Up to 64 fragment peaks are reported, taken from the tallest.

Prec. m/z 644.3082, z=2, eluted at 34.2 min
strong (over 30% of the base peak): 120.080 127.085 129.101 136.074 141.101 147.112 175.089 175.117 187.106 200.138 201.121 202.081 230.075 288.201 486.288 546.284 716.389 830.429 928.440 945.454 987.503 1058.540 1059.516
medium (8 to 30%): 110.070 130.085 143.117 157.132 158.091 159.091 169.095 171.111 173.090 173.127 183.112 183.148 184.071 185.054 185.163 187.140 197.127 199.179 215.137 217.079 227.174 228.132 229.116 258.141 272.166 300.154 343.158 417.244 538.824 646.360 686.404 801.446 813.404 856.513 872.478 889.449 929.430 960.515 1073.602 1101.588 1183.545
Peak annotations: 175.117 is y1, 288.201 is y2, 417.244 is y3, 546.284 is y4, 716.389 is y6, 830.429 is y7, 945.454 is y8, 1058.540 is y9, 230.075 is b2, 343.158 is b3, 158.091 is y1-NH3, 813.404 is y7-NH3, 202.081 is a2, 300.154 is internal AVE
Sequence: NDLDNAVEELR
Probability: 90%
Other possibilities: nothing close
Modifications: none
Calculated monoisotopic mass: 1286.6103 Da
Mass error: -6.5 ppm
Matched intensity: 32%
Order not fixed by the main ion series: N1-D2, A6-V7

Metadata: Experimental condition: organism: human gut metagenome; material: feces (ex vivo cultured gut microbiota). The peptides result from digestion with trypsin. The peptide ions were fragmented by HCD; the mass spectrometer was Orbitrap Exploris 480.